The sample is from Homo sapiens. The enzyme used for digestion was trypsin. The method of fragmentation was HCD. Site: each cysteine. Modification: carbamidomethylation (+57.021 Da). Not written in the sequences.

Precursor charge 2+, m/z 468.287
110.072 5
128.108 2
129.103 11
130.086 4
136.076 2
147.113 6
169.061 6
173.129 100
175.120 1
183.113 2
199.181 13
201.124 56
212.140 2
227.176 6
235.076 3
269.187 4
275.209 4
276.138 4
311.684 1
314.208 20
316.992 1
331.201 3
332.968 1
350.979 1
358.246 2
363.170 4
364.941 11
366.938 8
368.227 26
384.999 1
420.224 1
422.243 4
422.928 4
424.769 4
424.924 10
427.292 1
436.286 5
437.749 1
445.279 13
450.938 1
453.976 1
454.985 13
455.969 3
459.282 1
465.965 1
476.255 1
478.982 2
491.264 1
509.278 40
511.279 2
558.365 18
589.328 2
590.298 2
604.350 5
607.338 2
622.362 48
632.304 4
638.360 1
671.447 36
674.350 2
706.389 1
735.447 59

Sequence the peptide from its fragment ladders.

Taking the precursor at m/z 468.287 with its charge of 2+, we get a neutral mass of 934.559 Da.

y ladder from the C-terminus, baseline water + proton = 19.018:
y1 147.113: +128.095 = K
y2 275.209: +128.096 = K
y3 422.243: +147.034 = M(+15.99)
y4 509.278: +87.035 = S
y5 622.362: +113.084 = L/I
y6 735.447: +113.085 = L/I
The gap from the last y ion to the whole peptide (MH+) is 200.12, which corresponds to a mass that would fit L/I + S, or T + V

b-ion series, N-terminus onward, starting at 1.007 (a proton):
b2 201.124: +200.117 = a mass that would fit L/I + S, or T + V
b3 314.208: +113.084 = L/I
b4 427.292: +113.084 = L/I

These singly charged ions give only part of the sequence: <200.117>LLSM(ox)KK. L is written for L/I.

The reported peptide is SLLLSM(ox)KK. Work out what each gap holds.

The gap of 200.117 is SL, calculated 200.116.
Whole peptide: calculated 934.552 Da, measured 934.559.

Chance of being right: 0.99
Ion assignments:
mz,ion
173.129,a2
735.447,y6
201.124,b2
622.362,y5
509.278,y4
671.447,y6-CH4SO
368.227,y6^2
314.208,b3
558.365,y5-CH4SO
445.279,y4-CH4SO
199.181,int LL-CO
129.103,y1-H2O
227.176,int LL
147.113,y1
436.286,p-CH4SO^2
604.350,y5-H2O
363.170,int SM(ox)K
422.243,y3
130.086,y1-NH3
424.769,y7^2
275.209,y2
276.138,int M(ox)K
235.076,int SM(ox)
183.113,b2-H2O
358.246,y3-CH4SO
491.264,y4-H2O
459.282,p-H2O^2
476.255,int LSM(ox)K
427.292,b4
311.684,y5^2